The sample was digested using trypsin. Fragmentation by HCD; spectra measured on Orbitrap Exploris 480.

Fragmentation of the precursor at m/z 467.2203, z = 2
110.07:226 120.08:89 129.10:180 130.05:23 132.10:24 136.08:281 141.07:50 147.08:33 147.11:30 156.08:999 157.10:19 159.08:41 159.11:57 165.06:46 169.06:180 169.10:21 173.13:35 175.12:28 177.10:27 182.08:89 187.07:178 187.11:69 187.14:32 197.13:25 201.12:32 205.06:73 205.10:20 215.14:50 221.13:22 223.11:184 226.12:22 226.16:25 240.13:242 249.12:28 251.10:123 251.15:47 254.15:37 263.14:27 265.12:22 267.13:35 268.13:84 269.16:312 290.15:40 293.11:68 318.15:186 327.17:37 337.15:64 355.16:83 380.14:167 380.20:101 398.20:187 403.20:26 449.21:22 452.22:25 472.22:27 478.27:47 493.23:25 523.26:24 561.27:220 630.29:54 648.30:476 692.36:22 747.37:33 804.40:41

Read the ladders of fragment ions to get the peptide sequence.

Since the precursor at m/z 467.2203 has charge 2+, its neutral mass is 932.426 Da.

y series, read from the C-terminus, starting from water plus a proton (19.018):
y1 156.08: +137.06 = H
y2 269.16: +113.08 = L/I
y3 398.20: +129.04 = E
y4 561.27: +163.07 = Y
y5 648.30: +87.03 = S
y6 747.37: +99.07 = V
y7 804.40: +57.03 = G
Last y ion to whole peptide (MH+): 129.03 = E

The peptide assignment is EGVSYEIH, for which the calculated mass is 932.424 Da. The ladders do not distinguish L from I.

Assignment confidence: very high
Annotation: 110.07 imm H, 129.10 int. GV-CO, 136.08 imm Y, 156.08 y1, 157.10 int. GV, 159.08 a2, 159.11 int. VS-CO, 169.06 b2-H2O, 169.10 int. VS-H2O, 187.07 b2, 187.11 int. VS, 223.11 int. SY-CO, 251.10 int. SY, 251.15 y2-H2O, 265.12 int. YE-CO, 268.13 b3-H2O, 269.16 y2, 293.11 int. YE, 355.16 b4-H2O, 380.14 int. SYE, 380.20 y3-H2O, 398.20 y3, 493.23 int. SYEI, 561.27 y4, 630.29 y5-H2O, 648.30 y5, 747.37 y6, 804.40 y7